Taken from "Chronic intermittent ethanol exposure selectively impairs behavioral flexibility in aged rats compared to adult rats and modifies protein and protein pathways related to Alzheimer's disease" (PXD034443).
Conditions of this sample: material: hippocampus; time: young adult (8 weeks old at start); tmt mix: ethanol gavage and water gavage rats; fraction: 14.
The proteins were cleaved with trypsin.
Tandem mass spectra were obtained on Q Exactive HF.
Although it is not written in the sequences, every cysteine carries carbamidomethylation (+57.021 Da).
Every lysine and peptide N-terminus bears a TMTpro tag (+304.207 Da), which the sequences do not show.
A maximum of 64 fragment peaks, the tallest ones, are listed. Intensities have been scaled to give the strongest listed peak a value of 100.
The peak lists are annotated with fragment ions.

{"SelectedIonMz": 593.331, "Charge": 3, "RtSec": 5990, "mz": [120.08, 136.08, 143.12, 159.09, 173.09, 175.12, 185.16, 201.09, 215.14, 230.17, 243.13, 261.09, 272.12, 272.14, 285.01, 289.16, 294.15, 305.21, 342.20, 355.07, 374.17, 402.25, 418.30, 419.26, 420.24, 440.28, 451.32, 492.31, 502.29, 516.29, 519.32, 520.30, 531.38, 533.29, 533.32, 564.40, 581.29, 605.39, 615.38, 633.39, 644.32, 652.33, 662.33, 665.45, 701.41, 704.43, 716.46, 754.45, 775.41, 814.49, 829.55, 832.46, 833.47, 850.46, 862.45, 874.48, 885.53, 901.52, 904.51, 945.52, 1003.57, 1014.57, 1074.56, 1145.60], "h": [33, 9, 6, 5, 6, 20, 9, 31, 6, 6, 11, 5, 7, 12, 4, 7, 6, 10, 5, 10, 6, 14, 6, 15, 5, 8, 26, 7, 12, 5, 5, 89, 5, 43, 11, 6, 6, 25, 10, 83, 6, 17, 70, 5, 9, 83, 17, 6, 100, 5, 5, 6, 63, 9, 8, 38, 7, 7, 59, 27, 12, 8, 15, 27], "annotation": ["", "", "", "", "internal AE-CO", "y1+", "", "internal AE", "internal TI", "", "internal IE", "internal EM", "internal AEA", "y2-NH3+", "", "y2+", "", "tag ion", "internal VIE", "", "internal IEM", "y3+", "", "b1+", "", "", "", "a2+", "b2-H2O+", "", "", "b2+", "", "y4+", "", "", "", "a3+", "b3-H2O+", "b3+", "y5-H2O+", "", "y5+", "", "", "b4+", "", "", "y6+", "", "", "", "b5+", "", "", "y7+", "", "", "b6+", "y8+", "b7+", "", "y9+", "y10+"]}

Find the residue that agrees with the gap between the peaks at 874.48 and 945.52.
For a gap of 71.04, the match is alanine (A), with residue mass 71.04.

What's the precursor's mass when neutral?
M = (m/z − 1.00728) × 3 = 1776.971 Da.

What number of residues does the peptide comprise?
Residue count: 13.

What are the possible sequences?
NTIAEAVIEMINR [confident]

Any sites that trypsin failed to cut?
No missed sites.

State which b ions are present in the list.
b1, b2, b3, b4, b5, b6 and b7.

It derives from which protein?
UDP-N-acetylglucosamine--peptide N-acetylglucosaminyltransferase 110 kDa subunit (Ogt, P56558), residues 770 to 782.

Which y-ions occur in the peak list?
y1, y2, y3, y4, y5, y6, y7, y8, y9 and y10.